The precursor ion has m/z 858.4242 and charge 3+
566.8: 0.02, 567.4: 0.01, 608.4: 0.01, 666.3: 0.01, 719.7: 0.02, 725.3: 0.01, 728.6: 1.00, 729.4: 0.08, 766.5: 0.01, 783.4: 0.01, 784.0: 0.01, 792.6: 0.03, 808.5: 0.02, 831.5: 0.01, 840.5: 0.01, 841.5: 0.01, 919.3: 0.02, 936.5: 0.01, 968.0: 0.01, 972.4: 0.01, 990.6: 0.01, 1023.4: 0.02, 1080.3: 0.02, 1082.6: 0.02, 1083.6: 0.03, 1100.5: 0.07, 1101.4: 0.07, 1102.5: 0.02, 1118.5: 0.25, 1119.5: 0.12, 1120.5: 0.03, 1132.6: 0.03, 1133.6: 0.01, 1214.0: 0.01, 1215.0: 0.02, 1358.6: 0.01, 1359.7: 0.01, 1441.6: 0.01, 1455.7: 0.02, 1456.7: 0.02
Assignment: ITTVNM[+15.9949]QDAQPPEPVQAAFSDAVK - fairly confident
Chemical formula: C111H177N29O39S | Precursor mass error: +1.1 ppm | Share of listed intensity explained: 77% | Bonds covered: 6 of 23 | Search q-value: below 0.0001 | Observed mass: 2572.251 Da
Fragment assignments:
566.8: 0.02 [y11(2+)], 567.4: 0.01 [?], 608.4: 0.01 [?], 666.3: 0.01 [?], 719.7: 0.02 [?], 725.3: 0.01 [?], 728.6: 1.00 [y14(2+)], 729.4: 0.08 [?], 766.5: 0.01 [?], 783.4: 0.01 [?], 784.0: 0.01 [?], 792.6: 0.03 [y15(2+)], 808.5: 0.02 [y8], 831.5: 0.01 [?], 840.5: 0.01 [?], 841.5: 0.01 [?], 919.3: 0.02 [?], 936.5: 0.01 [?], 968.0: 0.01 [?], 972.4: 0.01 [?], 990.6: 0.01 [?], 1023.4: 0.02 [?], 1080.3: 0.02 [y20(2+)], 1082.6: 0.02 [?], 1083.6: 0.03 [?], 1100.5: 0.07 [b10-H2O], 1101.4: 0.07 [?], 1102.5: 0.02 [?], 1118.5: 0.25 [b10], 1119.5: 0.12 [b10 M+1], 1120.5: 0.03 [?], 1132.6: 0.03 [y11], 1133.6: 0.01 [y11 M+1], 1214.0: 0.01 [?], 1215.0: 0.02 [?], 1358.6: 0.01 [y13], 1359.7: 0.01 [y13 M+1], 1441.6: 0.01 [b13], 1455.7: 0.02 [y14], 1456.7: 0.02 [y14 M+1]

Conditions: The study's record names Bathymodiolus thermophilus and Bathymodiolus azoricus. The sample: material: gill tissue. The digest was prepared with trypsin. Fragment masses are of low resolution, good to about 0.5 m/z.